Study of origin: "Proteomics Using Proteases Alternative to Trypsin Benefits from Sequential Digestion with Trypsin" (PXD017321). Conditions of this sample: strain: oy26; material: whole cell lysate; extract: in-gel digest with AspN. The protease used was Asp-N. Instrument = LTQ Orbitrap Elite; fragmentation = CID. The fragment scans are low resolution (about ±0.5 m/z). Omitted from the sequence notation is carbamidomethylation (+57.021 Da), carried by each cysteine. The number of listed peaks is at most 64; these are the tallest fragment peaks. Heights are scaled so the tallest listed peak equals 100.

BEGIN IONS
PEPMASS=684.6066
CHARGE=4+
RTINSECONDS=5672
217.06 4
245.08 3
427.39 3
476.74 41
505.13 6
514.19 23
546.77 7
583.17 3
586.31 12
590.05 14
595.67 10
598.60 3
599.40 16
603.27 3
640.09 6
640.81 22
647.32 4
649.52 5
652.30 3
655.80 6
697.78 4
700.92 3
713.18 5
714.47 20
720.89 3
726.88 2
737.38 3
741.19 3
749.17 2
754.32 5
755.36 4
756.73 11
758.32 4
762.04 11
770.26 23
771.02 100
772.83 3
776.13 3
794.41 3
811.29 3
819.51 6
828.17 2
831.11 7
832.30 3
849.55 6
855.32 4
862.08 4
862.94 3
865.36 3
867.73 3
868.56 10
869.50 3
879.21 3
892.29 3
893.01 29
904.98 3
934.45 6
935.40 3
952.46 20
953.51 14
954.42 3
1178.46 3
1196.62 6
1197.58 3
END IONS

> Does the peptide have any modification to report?
No.

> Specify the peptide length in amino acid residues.
23 residues.

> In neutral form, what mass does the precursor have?
From (m/z − 1.00728) × 4 we get 2734.397 Da.

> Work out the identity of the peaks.
476.74: y8(2+) or b12(3+)
514.19: b13(3+)
595.67: b15(3+)
640.81: b11(2+)
737.38: y6-NH3
754.32: y6
770.26: b13(2+)
855.32: y7
934.45: y8-H2O
952.46: y8
953.51: y8 13C
1196.62: y10
1197.58: y10 13C

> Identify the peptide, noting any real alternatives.
DKNEISLRSVHFLPFPTYKSELD (very high)